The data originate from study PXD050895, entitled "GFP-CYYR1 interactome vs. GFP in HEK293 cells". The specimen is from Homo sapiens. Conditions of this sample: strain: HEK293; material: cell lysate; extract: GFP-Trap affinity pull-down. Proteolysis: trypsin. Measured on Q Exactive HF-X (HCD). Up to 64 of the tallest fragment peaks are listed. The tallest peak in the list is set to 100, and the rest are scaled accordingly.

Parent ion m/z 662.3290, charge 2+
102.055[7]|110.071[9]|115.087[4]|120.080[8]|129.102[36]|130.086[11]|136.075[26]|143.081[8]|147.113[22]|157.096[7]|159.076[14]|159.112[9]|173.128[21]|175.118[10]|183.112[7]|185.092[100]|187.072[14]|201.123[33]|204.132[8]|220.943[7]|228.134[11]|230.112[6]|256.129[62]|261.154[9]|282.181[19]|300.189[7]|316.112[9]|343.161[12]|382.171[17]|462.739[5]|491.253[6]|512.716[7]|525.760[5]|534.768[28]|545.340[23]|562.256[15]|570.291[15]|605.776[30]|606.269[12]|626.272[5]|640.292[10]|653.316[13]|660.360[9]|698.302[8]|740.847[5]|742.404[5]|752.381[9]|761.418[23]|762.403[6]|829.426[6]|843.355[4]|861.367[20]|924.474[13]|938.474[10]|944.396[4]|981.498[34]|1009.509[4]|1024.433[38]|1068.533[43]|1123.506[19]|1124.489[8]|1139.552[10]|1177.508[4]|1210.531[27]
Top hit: (+42.01)-AAASGYTDLREK [high, 99%]
Modifications: acetylation on the N-terminus
Monoisotopic mass: 1322.6466 Da
Mass error: -2.4 ppm
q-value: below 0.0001
Protein match: RNA demethylase ALKBH5 (ALKBH5, Q6P6C2)
Location: 2-13
Taxon: Homo sapiens
What each peak is:
102.06	immonium E
115.09	AA-CO internal
129.10	y1-H2O
130.09	y1-NH3
136.08	immonium Y
143.08	AA internal
147.11	y1
157.10	a2
159.08	AS internal
185.09	b2
228.13	a3
230.11	AAS internal
256.13	b3
343.16	b4
382.17	b5-H2O
462.74	y7 2+
491.25	y8 2+
525.76	y9-H2O 2+
534.77	y9 2+
545.34	y4
570.29	y10 2+
653.32	p-H2O 2+
660.36	y5
761.42	y6
924.47	y7
981.50	y8
1068.53	y9
1139.55	y10